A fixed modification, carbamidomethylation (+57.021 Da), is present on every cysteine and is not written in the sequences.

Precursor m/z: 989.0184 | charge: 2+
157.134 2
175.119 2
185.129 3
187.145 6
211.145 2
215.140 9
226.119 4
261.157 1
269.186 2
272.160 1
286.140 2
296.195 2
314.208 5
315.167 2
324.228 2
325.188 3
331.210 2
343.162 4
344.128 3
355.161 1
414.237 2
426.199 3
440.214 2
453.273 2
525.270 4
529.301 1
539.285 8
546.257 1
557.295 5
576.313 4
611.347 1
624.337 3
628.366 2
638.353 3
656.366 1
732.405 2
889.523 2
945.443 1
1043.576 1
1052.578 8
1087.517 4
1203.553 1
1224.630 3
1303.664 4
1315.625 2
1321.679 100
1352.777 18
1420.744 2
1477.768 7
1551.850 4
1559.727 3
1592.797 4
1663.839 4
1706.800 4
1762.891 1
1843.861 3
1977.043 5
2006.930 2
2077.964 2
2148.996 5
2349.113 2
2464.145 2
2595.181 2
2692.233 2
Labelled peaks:
* 1321.679 = y13
* 215.140 = b2
* 1052.578 = y10
* 539.285 = b6-H2O
* 1477.768 = y15
* 187.145 = a2
* 1977.043 = prec
* 314.208 = b3
* 557.295 = b6
* 1592.797 = y16
* 1663.839 = y17
* 576.313 = y6
* 1303.664 = y13-H2O
* 343.162 = internal VADG
* 638.353 = b7-H2O
* 1224.630 = y12
* 286.140 = internal VAD
* 1420.744 = y14
* 889.523 = y9
* 628.366 = a7
* 175.119 = y1
* 315.167 = internal SGLG
* 296.195 = b3-H2O
* 529.301 = a6
* 546.257 = internal PGDYI
* 1762.891 = y18
* 656.366 = b7
Likeliest peptide: TIVADGVPGDYISISSGLGR (0.99)
Modified residues: none | Chemical formula: C86H141N23O30 | Calculated mass: 1976.0215 Da | Explained intensity: 66% | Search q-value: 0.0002 | Taxon: Streptomyces rimosus | Residues whose order the peaks leave open: T1-I2, G9-D10, I12-I14, S15-G19

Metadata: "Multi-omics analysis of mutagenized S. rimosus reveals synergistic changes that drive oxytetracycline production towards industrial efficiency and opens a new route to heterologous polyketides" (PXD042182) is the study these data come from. Sample: Streptomyces rimosus subsp. rimosus. Sample details: material: cells. Protein cleavage by trypsin. Which instrument? Q Exactive HF. Fragments with a clear isotope pattern were recalculated as singly charged ions.